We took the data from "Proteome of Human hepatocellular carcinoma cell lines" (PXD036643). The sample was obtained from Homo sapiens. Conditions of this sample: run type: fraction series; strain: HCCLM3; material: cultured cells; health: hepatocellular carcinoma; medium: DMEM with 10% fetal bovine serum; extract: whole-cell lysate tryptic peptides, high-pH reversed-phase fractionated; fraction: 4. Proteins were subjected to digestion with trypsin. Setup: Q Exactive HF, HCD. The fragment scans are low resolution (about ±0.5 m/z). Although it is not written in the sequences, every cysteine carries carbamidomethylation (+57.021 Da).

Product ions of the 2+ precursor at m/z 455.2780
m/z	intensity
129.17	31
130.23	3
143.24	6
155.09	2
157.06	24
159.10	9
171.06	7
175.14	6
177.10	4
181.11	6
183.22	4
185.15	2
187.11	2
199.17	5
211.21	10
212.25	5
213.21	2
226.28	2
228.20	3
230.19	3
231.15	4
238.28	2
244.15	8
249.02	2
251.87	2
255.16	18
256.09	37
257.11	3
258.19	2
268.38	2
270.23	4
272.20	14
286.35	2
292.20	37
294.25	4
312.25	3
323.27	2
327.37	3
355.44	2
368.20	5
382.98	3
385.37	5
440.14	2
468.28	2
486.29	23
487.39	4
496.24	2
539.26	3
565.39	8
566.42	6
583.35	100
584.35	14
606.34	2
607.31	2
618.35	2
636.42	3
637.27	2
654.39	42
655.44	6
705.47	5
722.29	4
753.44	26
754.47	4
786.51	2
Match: GVVAPTLPR
Confidence: 0.99
Other candidates: -
Modified residues: none
Monoisotopic mass: 908.5444 Da
Precursor error: -3.2 ppm
Explained intensity: 72%
Bonds covered: 7 of 8
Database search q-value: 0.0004
From protein: ATP-dependent DNA helicase Q1 (RECQL, P46063)
Protein positions: 531-539
Precursor neutral mass: 908.541 Da
Residues whose order the peaks leave open: G1-V2
Assigned peaks: y(1) (175.14), y(2) (272.20), y(3) (385.37), y(4) (486.29), y(5) (583.35), y(5)(2+) (292.20), y(6) (654.39), y(7) (753.44), b(2) (157.06), b(3) (256.09), y(2)-NH3 (255.16), y(4)-H2O (468.28), y(5)-H2O (565.39), y(6)-H2O (636.42), a(2) (129.17), a(3) (228.20), y(4) isotope (487.39), y(5) isotope (584.35), y(6) isotope (655.44), y(7) isotope (754.47)